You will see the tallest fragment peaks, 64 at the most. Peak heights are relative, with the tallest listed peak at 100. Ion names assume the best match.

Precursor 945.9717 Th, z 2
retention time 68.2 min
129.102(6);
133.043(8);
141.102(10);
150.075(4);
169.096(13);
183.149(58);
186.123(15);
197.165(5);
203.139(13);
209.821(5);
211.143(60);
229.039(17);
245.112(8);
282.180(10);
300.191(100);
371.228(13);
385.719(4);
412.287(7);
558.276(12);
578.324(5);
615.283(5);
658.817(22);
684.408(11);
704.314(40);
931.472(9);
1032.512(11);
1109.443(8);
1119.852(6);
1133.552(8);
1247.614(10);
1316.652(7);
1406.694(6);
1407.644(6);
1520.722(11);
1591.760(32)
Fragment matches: [(133.043, "imm C(cam)"), (141.102, "AP-CO internal"), (169.096, "AP internal"), (183.149, "PL-CO internal"), (186.123, "b1"), (203.139, "y2"), (211.143, "PL internal"), (282.180, "b2-NH3"), (300.191, "y3"), (371.228, "y4"), (412.287, "b3"), (558.276, "b10-H2O^2+"), (684.408, "b6"), (704.314, "b12^2+"), (931.472, "b8"), (1032.512, "b9"), (1133.552, "b10"), (1247.614, "b11"), (1407.644, "b12"), (1520.722, "b13"), (1591.760, "b14")]
Proposed peptide: (+57.02)-KIISNASC(+57.02)TTNC(+57.02)LAPLA
Match confidence: 55%
Not ruled out: K(+57.02)IISNASC(+57.02)TTNC(+57.02)LAPLA, 35%
The peaks do not settle the modification site.
From protein: Glyceraldehyde-3-phosphate dehydrogenase (GAPDH, P04406)
Species: Homo sapiens
Observed mass: 1889.929 Da

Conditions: The sample originates from Homo sapiens. Sample details: material: frontal cortex; clinical group: Alzheimer's disease. The proteins underwent Lys-N digestion. Instrument: Orbitrap Eclipse, HCD.